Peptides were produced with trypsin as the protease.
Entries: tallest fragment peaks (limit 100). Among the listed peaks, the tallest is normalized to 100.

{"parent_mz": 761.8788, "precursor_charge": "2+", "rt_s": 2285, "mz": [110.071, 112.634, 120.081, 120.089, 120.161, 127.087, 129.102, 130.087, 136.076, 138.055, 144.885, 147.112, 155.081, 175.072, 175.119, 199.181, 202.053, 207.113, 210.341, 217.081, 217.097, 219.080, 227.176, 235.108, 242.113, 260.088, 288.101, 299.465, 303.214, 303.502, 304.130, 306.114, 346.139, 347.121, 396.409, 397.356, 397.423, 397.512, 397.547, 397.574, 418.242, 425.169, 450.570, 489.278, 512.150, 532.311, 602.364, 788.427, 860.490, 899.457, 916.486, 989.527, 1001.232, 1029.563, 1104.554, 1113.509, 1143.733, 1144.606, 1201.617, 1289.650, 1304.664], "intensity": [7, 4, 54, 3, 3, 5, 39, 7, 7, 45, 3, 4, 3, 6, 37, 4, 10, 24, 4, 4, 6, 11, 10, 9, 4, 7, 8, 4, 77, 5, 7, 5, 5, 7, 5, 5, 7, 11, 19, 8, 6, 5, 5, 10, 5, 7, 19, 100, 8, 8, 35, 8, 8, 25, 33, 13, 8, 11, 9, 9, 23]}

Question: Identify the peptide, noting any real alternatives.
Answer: FSSGDLQGELADKR (confident, 99%)

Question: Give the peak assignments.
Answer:
mz,ion
175.12,y1
303.21,y2
418.24,y3
489.28,y4
602.36,y5
788.43,y7
916.49,y8
1029.56,y9
1144.61,y10
1201.62,y11
235.11,b2
899.46,y8-NH3
217.10,b2-H2O
304.13,b3-H2O
207.11,a2
175.07,internal SS
260.09,internal SGD
347.12,internal SSGD
120.08,imm. F

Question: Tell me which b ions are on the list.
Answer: b2.

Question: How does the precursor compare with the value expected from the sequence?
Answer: The calculated value is m/z 761.8784, and the resulting error is +0.5 ppm.

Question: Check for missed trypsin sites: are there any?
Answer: 1, located after K13.